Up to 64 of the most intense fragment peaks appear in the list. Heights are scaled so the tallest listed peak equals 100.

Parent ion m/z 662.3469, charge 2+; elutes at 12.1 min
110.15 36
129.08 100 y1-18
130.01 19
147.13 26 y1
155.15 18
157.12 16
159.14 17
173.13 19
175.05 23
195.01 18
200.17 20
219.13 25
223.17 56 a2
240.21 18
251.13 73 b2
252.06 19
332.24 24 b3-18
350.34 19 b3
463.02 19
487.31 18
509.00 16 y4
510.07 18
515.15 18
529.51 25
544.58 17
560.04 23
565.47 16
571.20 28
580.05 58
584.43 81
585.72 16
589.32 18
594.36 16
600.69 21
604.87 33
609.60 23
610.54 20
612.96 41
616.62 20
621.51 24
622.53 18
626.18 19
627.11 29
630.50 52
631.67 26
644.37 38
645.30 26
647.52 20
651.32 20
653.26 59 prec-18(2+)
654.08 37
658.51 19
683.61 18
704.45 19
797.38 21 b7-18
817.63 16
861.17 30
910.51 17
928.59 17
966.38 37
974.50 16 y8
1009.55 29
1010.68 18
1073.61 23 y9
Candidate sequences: {"HLVITHNNTM[+15.9949]K": 0.95}
Modifications: oxidation on M10 | Formula: C56H94N18O17S | Calculated mass: 1322.6765 Da | Mass error: +2.1 ppm | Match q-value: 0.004 | Protein match: Protein translocase subunit SecA (secA, P57297)

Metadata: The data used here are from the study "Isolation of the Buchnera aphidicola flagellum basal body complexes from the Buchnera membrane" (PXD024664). The sample comes from Buchnera aphidicola str. APS (Acyrthosiphon pisum). Tests a procedure to isolate flagellum basal body complexes from the membrane of the aphid endosymbiont Buchnera aphidicola. Samples were taken at five successive purification steps (lysate, pH 10, first spin, third spin, final pellet) and analysed by proteomics to follow the enrichment of flagellum-related proteins. Sample conditions: strain: APS (symbiont of Acyrthosiphon pisum); material: Buchnera cells isolated from pea aphids; host: Acyrthosiphon pisum line LSR1, 4th instar. Protease used: trypsin. Source instrument: Orbitrap Fusion. Fragment masses are of low resolution, good to about 0.5 m/z.